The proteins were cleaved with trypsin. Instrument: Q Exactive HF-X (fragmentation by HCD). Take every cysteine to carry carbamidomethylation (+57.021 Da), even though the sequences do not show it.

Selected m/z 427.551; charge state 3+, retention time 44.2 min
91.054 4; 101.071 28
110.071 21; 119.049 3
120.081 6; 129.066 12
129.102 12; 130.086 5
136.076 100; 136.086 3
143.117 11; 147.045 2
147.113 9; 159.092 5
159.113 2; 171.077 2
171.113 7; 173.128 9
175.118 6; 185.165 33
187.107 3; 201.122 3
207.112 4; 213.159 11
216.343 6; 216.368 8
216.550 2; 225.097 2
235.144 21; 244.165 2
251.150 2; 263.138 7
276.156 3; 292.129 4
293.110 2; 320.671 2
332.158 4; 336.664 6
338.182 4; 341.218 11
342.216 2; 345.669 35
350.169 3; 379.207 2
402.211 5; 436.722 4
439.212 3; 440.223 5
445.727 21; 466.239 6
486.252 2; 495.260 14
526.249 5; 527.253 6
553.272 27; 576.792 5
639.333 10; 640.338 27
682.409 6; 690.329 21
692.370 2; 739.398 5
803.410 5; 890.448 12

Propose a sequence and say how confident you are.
{"GAYVSIHSSGFR": "99%"}

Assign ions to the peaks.
175.118: y(1) +R | 379.207: y(3) +GF | 466.239: y(4) +S | 553.272: y(5) +S | 690.329: y(6) +H | 345.669: y(6)++ | 803.410: y(7) +I | 402.211: y(7)++ | 890.448: y(8) +S | 445.727: y(8)++ | 495.260: y(9)++ +V | 576.792: y(10)++ +Y | 129.066: b(2) +GA | 292.129: b(3) +Y | 336.664: y(6)-H2O++ | 436.722: y(8)-H2O++ | 486.252: y(9)-H2O++ | 101.071: a(2) | 159.113: internal VS-CO | 173.128: internal SI-CO | 187.107: internal VS | 201.122: internal SI | 225.097: internal HS | 235.144: internal YV-CO | 251.150: internal IH | 263.138: internal YV | 332.158: internal YVS-H2O | 338.182: internal SIH | 350.169: internal YVS | 110.071: H immonium | 120.081: F immonium | 136.076: Y immonium